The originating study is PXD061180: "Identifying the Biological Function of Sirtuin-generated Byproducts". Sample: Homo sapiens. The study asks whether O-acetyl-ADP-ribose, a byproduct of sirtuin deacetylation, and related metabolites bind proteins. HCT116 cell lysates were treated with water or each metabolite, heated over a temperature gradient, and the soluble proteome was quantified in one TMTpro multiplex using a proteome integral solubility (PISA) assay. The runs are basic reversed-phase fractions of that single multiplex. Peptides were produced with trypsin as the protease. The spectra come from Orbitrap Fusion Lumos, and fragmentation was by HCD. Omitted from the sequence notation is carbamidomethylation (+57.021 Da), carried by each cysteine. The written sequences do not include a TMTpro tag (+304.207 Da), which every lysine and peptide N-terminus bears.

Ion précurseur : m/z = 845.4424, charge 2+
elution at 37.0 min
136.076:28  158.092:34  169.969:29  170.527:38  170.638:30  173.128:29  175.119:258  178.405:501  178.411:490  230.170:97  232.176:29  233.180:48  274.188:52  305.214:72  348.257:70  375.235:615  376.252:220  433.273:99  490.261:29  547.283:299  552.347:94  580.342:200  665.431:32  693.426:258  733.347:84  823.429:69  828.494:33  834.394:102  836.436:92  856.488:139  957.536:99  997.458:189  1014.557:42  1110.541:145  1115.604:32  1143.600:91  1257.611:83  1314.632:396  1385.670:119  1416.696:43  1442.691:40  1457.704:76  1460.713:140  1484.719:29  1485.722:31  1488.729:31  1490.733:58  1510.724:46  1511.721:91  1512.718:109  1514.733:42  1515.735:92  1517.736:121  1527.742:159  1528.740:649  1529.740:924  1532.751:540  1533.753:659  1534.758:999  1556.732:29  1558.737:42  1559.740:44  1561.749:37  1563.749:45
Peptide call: AGFLYTGEGDTVR
Conf.: confident, 99%
PTMs: only the fixed ones
Chemical formula: C69[13C]7H117N17[15N]2O24
Calculated monoisotopic mass: 1688.8694 Da
Precursor error: +0.5 ppm
Share of listed intensity explained: 38%
Taxon: Homo sapiens
Precursor neutral mass: 1688.870 Da
Order not shown by the fragments: none
Assignments:
175.119	y1
274.188	y2
375.235	y3
490.261	y4
547.283	y5
733.347	y7
834.394	y8
997.458	y9
1110.541	y10
1257.611	y11
1314.632	y12
376.252	b1
433.273	b2
580.342	b3
693.426	b4
856.488	b5
957.536	b6
1014.557	b7
1143.600	b8
1416.696	b11
158.092	y1-17
348.257	a1
552.347	a3
665.431	a4
828.494	a5
1115.604	a8
836.436	p-18(2+)
136.076	Imm-Y
305.214	cleaved tag